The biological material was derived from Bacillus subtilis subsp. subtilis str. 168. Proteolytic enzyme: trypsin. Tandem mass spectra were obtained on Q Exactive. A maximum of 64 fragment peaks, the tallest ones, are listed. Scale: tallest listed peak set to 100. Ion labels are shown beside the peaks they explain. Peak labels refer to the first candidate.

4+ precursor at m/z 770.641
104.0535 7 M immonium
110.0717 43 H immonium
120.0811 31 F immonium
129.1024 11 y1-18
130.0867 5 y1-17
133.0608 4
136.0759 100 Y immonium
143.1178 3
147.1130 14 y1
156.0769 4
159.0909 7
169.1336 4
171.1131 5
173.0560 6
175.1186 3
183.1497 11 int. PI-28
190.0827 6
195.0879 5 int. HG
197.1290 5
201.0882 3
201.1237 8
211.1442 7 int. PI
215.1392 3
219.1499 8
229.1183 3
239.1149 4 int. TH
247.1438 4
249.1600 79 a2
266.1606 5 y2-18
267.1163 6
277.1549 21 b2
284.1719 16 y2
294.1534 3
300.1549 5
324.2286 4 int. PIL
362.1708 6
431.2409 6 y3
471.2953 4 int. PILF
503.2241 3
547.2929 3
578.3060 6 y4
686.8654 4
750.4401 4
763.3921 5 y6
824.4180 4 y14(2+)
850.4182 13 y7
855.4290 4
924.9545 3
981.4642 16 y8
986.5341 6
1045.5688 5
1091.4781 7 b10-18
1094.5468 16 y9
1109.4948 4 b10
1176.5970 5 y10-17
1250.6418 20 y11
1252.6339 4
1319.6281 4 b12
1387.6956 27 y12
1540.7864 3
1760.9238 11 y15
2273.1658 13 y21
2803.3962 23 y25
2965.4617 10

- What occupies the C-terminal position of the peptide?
  Residue: lysine (K).

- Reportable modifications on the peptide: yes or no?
  No modification to report.

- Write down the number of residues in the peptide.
  Length: 27 residues.

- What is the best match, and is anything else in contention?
  LYYETHGSGTPILFIHGVLMSGQFFHK, probability 0.99